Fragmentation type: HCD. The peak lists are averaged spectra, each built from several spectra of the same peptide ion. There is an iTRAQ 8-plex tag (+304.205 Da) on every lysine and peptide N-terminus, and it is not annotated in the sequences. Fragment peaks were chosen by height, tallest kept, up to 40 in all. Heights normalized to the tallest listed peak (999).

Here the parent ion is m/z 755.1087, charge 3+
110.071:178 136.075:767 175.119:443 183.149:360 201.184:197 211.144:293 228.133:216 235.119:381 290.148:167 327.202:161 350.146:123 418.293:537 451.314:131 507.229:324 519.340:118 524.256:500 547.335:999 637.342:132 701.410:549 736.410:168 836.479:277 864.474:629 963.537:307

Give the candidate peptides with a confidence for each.
LEPGYPLIIGGIVIPHDR, 0.99

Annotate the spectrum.
| m/z | ion |
|---|---|
| 175.119 | y1 |
| 290.148 | y2 |
| 524.256 | y4 |
| 637.342 | y5 |
| 736.410 | y6 |
| 963.537 | y9 |
| 418.293 | b1 |
| 547.335 | b2 |
| 701.410 | b4 |
| 864.474 | b5 |
| 507.229 | y4-NH3 |
| 519.340 | a2 |
| 836.479 | a5 |
| 183.149 | int PL-CO |
| 211.144 | int PL |
| 228.133 | int IGG |
| 235.119 | int PH |
| 327.202 | int GGIV |
| 350.146 | int PHD |
| 110.071 | immonium H |
| 136.075 | immonium Y |

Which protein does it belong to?
2-C-methyl-D-erythritol 2,4-cyclodiphosphate synthase, chloroplastic (ISPF, Q9CAK8), residues 86 to 103.

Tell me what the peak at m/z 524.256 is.
The annotation at m/z 524.256 is y4, which stands for the last 4 residues (PHDR), charge 1+.

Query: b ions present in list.
b1, b2, b4 and b5.

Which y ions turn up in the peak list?
y1, y2, y4, y5, y6 and y9.